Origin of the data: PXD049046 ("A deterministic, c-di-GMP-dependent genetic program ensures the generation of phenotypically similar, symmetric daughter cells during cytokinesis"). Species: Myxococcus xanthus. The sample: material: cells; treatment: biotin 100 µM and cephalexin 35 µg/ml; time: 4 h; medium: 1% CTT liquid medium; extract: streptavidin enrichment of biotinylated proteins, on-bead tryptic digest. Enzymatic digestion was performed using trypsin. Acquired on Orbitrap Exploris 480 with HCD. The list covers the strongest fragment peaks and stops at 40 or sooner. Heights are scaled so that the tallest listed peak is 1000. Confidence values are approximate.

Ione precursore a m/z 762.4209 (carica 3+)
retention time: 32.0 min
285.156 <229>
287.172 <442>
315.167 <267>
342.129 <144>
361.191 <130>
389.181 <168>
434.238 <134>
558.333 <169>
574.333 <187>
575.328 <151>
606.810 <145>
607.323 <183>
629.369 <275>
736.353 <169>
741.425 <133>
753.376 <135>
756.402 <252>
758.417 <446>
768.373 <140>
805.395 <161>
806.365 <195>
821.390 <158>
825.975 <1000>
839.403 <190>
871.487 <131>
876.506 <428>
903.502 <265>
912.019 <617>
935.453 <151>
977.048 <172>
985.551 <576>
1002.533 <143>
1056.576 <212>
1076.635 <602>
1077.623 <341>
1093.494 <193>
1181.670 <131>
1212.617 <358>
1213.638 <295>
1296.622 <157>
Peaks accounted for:
  558.33 y5
  629.37 y6
  758.42 y7
  871.49 y8
  1212.62 y11
  606.81 y11^2
  285.16 b3
  1056.58 b11-NH3
  756.40 precursor-H2O^3
  342.13 PDE internal
Candidate: QGVIGLHPGTIPDEIEAGLNVR
Match probability: 0.90
Close rivals: n/a
PTMs: none | Chemical formula: C100H165N29O32 | Precursor mass error: +10.2 ppm | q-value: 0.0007 | Protein match: Cyclic nucleotide-binding domain protein (MXAN_6248, Q1CYZ6) | Taxon: Myxococcus xanthus | Residues the ladder does not order: Q1-V3, I4-I11, P12-E14, G18-R22